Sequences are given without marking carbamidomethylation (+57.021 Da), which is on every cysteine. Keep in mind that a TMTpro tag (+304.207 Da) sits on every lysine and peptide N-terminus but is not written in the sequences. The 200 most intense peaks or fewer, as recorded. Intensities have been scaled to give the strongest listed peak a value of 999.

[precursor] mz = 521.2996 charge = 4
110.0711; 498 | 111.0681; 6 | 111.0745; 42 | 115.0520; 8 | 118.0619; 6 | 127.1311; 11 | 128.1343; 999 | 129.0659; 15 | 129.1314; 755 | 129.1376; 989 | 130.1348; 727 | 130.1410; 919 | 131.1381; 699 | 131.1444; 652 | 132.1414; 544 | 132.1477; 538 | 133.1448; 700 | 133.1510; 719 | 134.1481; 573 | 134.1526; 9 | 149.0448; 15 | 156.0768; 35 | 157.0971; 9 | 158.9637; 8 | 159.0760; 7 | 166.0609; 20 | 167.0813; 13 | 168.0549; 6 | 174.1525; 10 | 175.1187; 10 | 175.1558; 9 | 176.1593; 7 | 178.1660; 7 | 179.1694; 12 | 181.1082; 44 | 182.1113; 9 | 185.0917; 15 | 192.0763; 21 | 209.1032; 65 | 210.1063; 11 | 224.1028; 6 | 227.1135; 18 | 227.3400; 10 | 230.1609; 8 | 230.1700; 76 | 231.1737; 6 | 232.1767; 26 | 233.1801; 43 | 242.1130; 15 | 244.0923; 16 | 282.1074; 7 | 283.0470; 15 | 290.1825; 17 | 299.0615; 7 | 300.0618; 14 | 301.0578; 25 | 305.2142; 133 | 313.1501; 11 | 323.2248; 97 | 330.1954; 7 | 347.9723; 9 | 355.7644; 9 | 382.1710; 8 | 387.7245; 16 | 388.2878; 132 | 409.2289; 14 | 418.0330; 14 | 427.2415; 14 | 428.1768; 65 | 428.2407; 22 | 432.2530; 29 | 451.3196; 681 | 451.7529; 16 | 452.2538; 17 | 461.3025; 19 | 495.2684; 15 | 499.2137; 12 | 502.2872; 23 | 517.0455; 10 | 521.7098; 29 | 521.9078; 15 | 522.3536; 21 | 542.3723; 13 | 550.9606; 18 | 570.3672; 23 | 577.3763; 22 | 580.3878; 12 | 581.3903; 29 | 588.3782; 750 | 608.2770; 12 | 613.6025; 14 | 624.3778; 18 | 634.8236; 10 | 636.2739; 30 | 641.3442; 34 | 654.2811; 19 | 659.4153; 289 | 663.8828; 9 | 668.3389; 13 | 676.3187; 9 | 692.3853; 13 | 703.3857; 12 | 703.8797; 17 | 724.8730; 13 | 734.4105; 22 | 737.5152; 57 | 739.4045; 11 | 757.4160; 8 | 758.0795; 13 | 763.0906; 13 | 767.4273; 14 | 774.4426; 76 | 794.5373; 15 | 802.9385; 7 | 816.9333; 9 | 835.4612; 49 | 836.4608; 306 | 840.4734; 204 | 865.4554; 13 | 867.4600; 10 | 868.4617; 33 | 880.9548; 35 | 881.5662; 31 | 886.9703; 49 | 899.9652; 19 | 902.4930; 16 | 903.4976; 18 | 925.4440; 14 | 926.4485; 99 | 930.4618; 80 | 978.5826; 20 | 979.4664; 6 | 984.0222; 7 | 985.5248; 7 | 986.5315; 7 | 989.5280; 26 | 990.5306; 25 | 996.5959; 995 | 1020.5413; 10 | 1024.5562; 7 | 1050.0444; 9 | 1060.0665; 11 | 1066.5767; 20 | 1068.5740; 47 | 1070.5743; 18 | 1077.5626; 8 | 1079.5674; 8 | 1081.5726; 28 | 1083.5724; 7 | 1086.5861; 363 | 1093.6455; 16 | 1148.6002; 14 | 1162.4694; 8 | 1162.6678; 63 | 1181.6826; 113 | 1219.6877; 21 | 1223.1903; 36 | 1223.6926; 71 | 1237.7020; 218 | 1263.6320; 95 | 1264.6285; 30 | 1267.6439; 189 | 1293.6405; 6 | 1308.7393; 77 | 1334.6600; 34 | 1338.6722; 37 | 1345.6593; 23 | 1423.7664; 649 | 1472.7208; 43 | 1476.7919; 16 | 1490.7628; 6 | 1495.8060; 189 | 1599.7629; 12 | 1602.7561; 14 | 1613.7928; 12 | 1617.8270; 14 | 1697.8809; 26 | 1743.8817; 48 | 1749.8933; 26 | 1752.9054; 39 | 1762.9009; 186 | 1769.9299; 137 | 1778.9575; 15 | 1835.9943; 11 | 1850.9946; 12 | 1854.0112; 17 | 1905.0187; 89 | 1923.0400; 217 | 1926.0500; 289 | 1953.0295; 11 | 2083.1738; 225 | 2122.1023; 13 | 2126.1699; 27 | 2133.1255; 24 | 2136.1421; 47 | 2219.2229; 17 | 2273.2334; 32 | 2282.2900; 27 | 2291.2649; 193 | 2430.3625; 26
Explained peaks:
y1	451.3196
y2	588.3782
y3	659.4153
y4	774.4426
y4++	387.7245
y6	902.4930
y6++	451.7529
y7	989.5280
y7++	495.2684
y8	1086.5861
y11	1345.6593
b1	737.5152
b2	794.5373
b3	881.5662
b4	996.5959
b5	1093.6455
b7	1237.7020
b8	1308.7393
b9	1423.7664
y2-H2O	570.3672
y4-NH3	757.4160
y8-H2O	1068.5740
b4-H2O	978.5826
b6-H2O	1162.6678
b7-H2O	1219.6877
b9-H2O++	703.3857
b9-NH3++	703.8797
b10-H2O	1476.7919
parent-NH3++++	517.0455
int. GA	129.0659
int. PS-CO	157.0971
int. PS-H2O	167.0813
int. AH-CO	181.1082
int. PS	185.0917
int. AH	209.1032
int. PSG-H2O	224.1028
int. PSG	242.1130
int. GAD	244.0923
int. PSGA	313.1501
int. PSGAD	428.1768
int. PSGADA	499.2137
Imm-H	110.0711
whole tag	305.2142
reporter ion	127.1311
reporter ion	128.1343
reporter ion	129.1314
reporter ion	129.1376
reporter ion	130.1348
reporter ion	130.1410
reporter ion	131.1381
reporter ion	131.1444
reporter ion	132.1414
reporter ion	132.1477
reporter ion	133.1448
reporter ion	133.1510
reporter ion	134.1481
reporter ion	134.1526
Imm-H iso1	111.0745
int. AH-CO iso1	182.1113
int. AH iso1	210.1063
y6++ iso1	452.2538
y6 iso1	903.4976
y7 iso1	990.5306
Peptide: KGSDPSGADAHK
Est. probability: 99%
Alternative assignments: none in contention
PTMs: only the fixed ones
Chemical formula: C71[13C]21H151N19[15N]6O28
Precursor error: +0.3 ppm
Share of listed intensity explained: 74%
Protein match: Erythrocyte membrane protein band 4.1-like 2 (Epb41l2, A0A0G2K162)
Position in protein: 13-24
Precursor neutral mass: 2081.169 Da
Order taken from the database: none

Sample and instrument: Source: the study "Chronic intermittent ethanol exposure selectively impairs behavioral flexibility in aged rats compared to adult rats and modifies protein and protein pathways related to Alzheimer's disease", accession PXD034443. The sample was sourced from Rattus norvegicus. For digestion, trypsin was used. The instrument was Q Exactive HF.